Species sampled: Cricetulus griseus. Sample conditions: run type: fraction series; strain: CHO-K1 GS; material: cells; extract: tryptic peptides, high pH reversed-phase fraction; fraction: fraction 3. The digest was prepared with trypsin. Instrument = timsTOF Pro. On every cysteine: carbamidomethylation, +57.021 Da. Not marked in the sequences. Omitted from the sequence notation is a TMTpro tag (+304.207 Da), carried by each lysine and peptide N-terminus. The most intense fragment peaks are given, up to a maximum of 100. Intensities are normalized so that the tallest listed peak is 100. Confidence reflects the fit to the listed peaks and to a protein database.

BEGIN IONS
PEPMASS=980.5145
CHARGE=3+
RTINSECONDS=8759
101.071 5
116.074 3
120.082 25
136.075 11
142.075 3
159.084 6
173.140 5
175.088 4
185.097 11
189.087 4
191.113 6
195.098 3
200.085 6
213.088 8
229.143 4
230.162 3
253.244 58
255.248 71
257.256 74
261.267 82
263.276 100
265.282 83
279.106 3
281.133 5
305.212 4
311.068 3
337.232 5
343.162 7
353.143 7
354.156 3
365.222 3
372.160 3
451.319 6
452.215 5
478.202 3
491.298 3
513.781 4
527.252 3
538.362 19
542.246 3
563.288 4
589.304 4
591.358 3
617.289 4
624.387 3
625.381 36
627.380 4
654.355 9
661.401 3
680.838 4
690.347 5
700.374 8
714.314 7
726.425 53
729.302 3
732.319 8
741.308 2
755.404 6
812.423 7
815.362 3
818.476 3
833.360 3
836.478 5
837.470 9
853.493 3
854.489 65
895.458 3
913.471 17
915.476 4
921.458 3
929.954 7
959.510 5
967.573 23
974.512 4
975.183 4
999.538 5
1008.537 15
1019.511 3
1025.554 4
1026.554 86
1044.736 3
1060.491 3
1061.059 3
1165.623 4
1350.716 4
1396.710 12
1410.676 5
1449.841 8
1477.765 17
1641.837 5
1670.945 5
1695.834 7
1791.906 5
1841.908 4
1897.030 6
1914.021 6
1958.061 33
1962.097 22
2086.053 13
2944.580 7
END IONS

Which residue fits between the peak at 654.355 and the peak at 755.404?
For a gap of 101.049, the match is threonine (T), with residue mass 101.048.

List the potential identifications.
WYTGTLPDGTVFDTNIQTSSK
Confidence in the match: confident, 99%
Next best: none

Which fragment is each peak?
451.319 [y1 +K]; 625.381 [y3 +SS]; 726.425 [y4 +T]; 854.489 [y5 +Q]; 967.573 [y6 +I]; 491.298 [b1 +W]; 654.355 [b2 +Y]; 755.404 [b3 +T]; 812.423 [b4 +G]; 913.471 [b5 +T]; 1026.554 [b6 +L]; 1396.710 [b10]; 2086.053 [b16]; 836.478 [y5-H2O]; 837.470 [y5-NH3]; 1165.623 [y8-NH3]; 895.458 [b5-H2O]; 1008.537 [b6-H2O]; 1477.765 [b11-H2O]; 974.512 [p-H2O 3+]; 617.289 [internal PDGTVF]; 101.071 [imm. Q]; 120.082 [imm. F]; 136.075 [imm. Y]; 305.212 [tag ion]

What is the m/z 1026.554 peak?
m/z 1026.554: b6, the first 6 residues (WYTGTL), charge 1+.